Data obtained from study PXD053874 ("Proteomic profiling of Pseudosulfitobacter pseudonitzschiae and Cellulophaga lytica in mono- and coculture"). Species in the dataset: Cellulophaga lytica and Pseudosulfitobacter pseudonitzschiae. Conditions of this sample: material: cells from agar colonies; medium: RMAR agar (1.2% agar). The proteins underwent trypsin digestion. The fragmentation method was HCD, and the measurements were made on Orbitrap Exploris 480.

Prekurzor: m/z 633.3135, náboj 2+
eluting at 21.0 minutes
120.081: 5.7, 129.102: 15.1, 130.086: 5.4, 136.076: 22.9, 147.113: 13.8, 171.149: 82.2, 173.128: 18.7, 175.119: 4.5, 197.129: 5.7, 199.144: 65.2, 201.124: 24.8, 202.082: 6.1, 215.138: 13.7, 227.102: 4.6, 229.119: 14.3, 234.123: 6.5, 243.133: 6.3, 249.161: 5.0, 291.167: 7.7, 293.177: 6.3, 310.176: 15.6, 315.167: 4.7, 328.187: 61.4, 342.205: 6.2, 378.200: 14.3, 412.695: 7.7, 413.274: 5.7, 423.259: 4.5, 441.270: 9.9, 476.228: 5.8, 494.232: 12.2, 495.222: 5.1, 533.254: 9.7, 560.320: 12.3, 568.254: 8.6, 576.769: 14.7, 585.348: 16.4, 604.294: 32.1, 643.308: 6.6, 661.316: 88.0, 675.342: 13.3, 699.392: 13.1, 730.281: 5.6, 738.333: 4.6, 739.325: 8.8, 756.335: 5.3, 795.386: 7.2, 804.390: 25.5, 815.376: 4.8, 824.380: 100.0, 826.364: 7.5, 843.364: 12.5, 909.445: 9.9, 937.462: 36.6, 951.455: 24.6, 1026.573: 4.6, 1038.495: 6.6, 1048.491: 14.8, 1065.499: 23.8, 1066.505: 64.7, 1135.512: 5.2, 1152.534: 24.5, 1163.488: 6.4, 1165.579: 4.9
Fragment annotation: 120.081 = imm F | 129.102 = y1-H2O | 130.086 = y1-NH3 | 136.076 = imm Y | 147.113 = y1 | 173.128 = a2 | 201.124 = b2 | 310.176 = y2 | 315.167 = b3 | 423.259 = y3 | 476.228 = y7++ | 495.222 = int EDHI | 533.254 = y8++ | 560.320 = y4 | 568.254 = y9-NH3++ | 576.769 = y9++ | 675.342 = y5 | 804.390 = y6 | 843.364 = b7 | 951.455 = y7 | 1065.499 = y8 | 1135.512 = y9-NH3 | 1152.534 = y9
Interpretation: LSNFEDHIYK
Confidence: very high, 99%
Chemical formula: C58H84N14O18
Calculated mass: 1264.6088 Da
Mass error: +2.9 ppm
Share of listed intensity explained: 29%
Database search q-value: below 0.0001
Protein: Beta-galactosidase (Celly_0405, F0RIB4)
Protein's organism: Cellulophaga lytica
Measured neutral mass: 1264.612 Da
Residues whose order the peaks leave open: none
Likely also present: VVEIYGPESSGK (2+, m/z 632.82): 199.144 = b2 | 291.167 = y3 | 328.187 = b3 | 378.200 = y4 | 441.270 = b4 | 604.294 = y6 | 661.316 = y7 | 824.380 = y8 | 937.462 = y9 | 1066.505 = y10 | 1165.579 = y11